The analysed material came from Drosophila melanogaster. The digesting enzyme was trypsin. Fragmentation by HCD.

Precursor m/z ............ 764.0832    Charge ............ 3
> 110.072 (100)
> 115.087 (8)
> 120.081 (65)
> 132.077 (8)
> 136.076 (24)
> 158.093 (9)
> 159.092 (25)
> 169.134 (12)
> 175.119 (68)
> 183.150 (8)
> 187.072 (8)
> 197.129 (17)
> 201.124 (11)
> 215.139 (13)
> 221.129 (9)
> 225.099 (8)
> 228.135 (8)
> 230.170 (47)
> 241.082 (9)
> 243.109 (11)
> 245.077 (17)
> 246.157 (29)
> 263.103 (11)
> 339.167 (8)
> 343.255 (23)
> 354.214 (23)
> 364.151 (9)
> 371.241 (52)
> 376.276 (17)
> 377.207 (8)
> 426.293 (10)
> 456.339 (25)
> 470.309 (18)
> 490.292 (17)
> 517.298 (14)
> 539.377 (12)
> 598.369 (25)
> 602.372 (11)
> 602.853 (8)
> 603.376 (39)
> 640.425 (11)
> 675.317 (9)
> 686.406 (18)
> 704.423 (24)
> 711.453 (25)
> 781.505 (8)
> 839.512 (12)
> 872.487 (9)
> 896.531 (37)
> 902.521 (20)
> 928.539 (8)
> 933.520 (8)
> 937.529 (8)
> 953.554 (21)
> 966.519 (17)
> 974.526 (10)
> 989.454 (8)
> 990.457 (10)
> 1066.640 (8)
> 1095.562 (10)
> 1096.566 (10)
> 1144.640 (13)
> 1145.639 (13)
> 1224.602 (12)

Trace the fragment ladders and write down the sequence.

With m/z 764.0832 and charge 3+, the precursor has a neutral mass of 2289.228 Da.

The y ions, taken from the C-terminus, build up from water plus a proton (19.018):
y1 175.119: +156.101 = R
y3 371.241: +196.122 = perhaps P + V (order unknown)
y4 470.309: +99.068 = V
y5 598.369: +128.060 = Q
y6 711.453: +113.084 = L/I
y7 839.512: +128.059 = Q
y8 953.554: +114.042 = N
y9 1066.640: +113.086 = L/I
From the last y ion up to MH+: 1223.60 = an open gap

The b ladder begins at 1.007 (a proton) and is read from the N-terminus:
b1 377.207: +376.200 = M(+15.99) with the terminal +229.16
b2 490.292: +113.085 = L/I
b3 603.376: +113.084 = L/I
b4 704.423: +101.047 = T
b6 966.519: +262.096 = perhaps D + F, or M + M (order unknown)
b7 1095.562: +129.043 = E
b8 1224.602: +129.040 = E

What the steps support is [TMT6plex]-M[Oxidation]LLT<262.096>EELNQLQV<196.122>R; they leave the rest open. L stands for leucine or isoleucine, which have the same mass.

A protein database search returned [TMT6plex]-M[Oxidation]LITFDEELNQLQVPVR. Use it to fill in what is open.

- FD: calculated 262.095, observed 262.096
- PV: calculated 196.121, observed 196.122
Peptide mass: 2289.224 Da (calculated).

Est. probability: 0.99
Peak annotations: 120.081: Imm-F | 158.093: y1-NH3 | 169.134: internal-VP-CO | 175.119: y1 | 197.129: internal-VP | 215.139: internal-IT | 228.135: internal-LN | 230.170: whole tag | 243.109: internal-NQ | 245.077: internal-DE | 263.103: internal-FD | 354.214: y3-NH3 | 364.151: internal-TFD | 371.241: y3 | 377.207: b1 | 426.293: b2-CH4SO | 470.309: y4 | 490.292: b2 | 539.377: b3-CH4SO | 598.369: y5 | 603.376: b3 | 640.425: b4-CH4SO | 686.406: b4-H2O | 704.423: b4 | 711.453: y6 | 839.512: y7 | 902.521: b6-CH4SO | 953.554: y8 | 966.519: b6 | 1066.640: y9 | 1095.562: b7 | 1096.566: b7 13C | 1224.602: b8